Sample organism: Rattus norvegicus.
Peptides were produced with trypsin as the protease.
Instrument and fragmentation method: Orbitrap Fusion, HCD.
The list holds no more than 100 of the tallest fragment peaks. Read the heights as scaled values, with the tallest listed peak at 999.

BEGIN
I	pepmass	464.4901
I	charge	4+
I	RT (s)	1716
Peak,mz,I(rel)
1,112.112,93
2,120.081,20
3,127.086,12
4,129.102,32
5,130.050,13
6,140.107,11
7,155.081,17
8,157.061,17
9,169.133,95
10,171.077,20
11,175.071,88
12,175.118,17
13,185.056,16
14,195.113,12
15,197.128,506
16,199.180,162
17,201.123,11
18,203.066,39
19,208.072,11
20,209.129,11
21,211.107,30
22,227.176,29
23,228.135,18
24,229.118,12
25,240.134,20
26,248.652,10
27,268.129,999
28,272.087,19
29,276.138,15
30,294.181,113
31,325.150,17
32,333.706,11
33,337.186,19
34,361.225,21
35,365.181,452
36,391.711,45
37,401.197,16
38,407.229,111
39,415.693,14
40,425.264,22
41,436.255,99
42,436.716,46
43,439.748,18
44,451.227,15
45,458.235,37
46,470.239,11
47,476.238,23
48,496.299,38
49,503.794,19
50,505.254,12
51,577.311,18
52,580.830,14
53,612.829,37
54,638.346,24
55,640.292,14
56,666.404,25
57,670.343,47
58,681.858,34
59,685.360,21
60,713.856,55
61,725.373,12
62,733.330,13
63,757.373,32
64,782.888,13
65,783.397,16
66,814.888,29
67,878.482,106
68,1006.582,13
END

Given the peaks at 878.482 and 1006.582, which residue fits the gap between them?
Measured gap 128.100 versus residue mass 128.095: a match to lysine (K).

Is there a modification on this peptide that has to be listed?
Yes, the following: oxidation on M8.

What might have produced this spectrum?
LIDSSDAM(+15.99)KPDGIAHIR (firm, 99%)

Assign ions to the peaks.
a2 199.180
y8 878.482
y13^2 713.856
y12^2 670.343
y4 496.299
y11^2 612.829
y13-CH4SO^2 681.858
y14^2 757.373
b2 227.176
y15^2 814.888
y6 666.404
y12-CH4SO^2 638.346
y13^3 476.238
y3 425.264
y9^2 503.794
y10^2 577.311
y8^2 439.748
y1 175.118
y15-CH4SO^2 isotope 783.397
y11-CH4SO^2 580.830
y9 1006.582
y15-CH4SO^2 782.888
y14^3 505.254
y14-CH4SO^2 725.373
y6^2 333.706
y4^2 248.652

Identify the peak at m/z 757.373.
mz=757.373; ion=y14^2; description=the last 14 residues (SSDAMKPDGIAHIR), charge 2+

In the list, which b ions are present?
b2.